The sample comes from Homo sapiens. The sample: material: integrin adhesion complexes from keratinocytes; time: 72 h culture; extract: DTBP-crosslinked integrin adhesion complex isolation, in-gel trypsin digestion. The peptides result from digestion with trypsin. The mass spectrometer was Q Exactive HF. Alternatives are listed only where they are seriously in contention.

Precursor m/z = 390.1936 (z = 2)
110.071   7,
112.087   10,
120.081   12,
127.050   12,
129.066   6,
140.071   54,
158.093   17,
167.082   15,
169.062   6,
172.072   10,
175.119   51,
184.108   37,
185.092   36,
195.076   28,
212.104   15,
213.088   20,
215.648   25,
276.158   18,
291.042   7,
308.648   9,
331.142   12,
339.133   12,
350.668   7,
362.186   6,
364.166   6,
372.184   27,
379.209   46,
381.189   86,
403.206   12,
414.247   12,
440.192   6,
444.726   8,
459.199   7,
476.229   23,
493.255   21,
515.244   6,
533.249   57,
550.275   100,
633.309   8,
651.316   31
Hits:
- QTGNGFR (firm)
PTMs: none
Theoretical neutral mass: 778.3722 Da
Error: +0.6 ppm
Matched intensity: 59%
Bond coverage: 5 of 6
Neutral mass: 778.373 Da
Residues whose order the peaks leave open: G5-F6
Peak identities: y(5) = 550.275; parent-H2O++ = 381.189; y(5)-NH3 = 533.249; y(1) = 175.119; y(3) = 379.209; y(6) = 651.316; y(4)-NH3 = 476.229; y(4) = 493.255; b(2)-NH3 = 213.088; y(1)-NH3 = 158.093; b(2)-H2O = 212.104; immonium F = 120.081; immonium R-NH3 = 112.087; GN internal = 172.072; y(6)-H2O = 633.309; y(3)-NH3 = 362.186; b(5)-H2O = 440.192